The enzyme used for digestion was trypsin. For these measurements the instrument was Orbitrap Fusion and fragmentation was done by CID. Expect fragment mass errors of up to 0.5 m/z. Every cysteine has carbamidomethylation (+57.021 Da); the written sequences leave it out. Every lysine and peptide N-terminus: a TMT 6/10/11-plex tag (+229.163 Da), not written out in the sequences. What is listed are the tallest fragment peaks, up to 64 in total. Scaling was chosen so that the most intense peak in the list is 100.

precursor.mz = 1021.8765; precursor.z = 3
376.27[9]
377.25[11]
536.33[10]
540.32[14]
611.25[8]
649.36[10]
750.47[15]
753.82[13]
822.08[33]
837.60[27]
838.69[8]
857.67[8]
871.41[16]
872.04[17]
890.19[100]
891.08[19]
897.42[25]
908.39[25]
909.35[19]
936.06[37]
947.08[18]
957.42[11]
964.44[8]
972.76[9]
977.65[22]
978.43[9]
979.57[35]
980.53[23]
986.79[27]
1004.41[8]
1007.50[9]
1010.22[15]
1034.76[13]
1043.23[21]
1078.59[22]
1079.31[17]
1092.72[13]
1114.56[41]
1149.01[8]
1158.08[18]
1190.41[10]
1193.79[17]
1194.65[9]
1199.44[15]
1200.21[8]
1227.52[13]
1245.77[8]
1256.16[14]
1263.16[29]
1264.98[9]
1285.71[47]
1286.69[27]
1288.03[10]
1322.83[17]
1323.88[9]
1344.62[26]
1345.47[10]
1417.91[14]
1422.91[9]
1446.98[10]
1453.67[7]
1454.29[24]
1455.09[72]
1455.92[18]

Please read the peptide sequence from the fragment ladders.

The precursor at m/z 1021.8765, charge 3+, has a neutral mass of 3062.608 Da.

y ions read from the C-terminal end; the starting point is water plus a proton (19.018):
y1 376.27: +357.25 = K(+229.16)
y2 536.33: +160.06 = C(+57.02)
y3 649.36: +113.03 = L/I
y4 750.47: +101.11 = T
y5 837.60: +87.13 = S
y7 979.57: +141.97 = possibly A + A
y8 1092.72: +113.15 = L/I
y9 1193.79: +101.07 = T
y10 1322.83: +129.04 = E
Subtract the last y ion from the whole peptide (MH+): 1740.78 = residues not identified by this step

Take a proton (1.007) as the start and read the b series from the N-terminus:
b1 377.25: +376.24 = F with the terminal +229.16
b2 540.32: +163.07 = Y
b3 611.25: +70.93 = A
b(n) 957.42: +346.17 = a gap, perhaps C(+57.02) + W
b(n) 1285.71: +328.29 = residues not identified by this step

b 1285.71 plus y 1322.83 differs from the neutral mass plus two protons by 456.08 = a gap, perhaps K(+229.16) + V

Together the steps give FYA(346.17 Da)(328.29 Da)(456.08 Da)ETL(141.97 Da)STLCK, with each open stretch written as its mass. L is written for L/I.

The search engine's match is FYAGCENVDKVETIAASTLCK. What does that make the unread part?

346.17 = GC[Carbamidomethyl]E (calculated 346.095)
328.29 = NVD (calculated 328.138)
456.08 = K[TMT6plex]V (calculated 456.326)
141.97 = AA (calculated 142.074)
The whole peptide comes to 3062.603 Da, against 3062.608 measured.

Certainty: 0.99
Interpreted peaks:
y12++	890.19
b9	1285.71
b16++	1114.56
b12++	936.06
y7	979.57
b10++	822.08
y5	837.60
b9 M+1	1286.69
b13++	986.79
y20++ or b20++	1344.62
y7 M+1	980.53
b15++	1078.59
b13-H2O++	977.65
b14++	1043.23
y9	1193.79
y10	1322.83
b11++	871.41
y4	750.47
b2	540.32
y8	1092.72
y18++	1227.52
b1	377.25
b6	957.42
y2	536.33
y3	649.36
y1	376.27
y10 M+1	1323.88
y9 M+1	1194.65
b19++	1264.98
y5 M+1	838.69
b3	611.25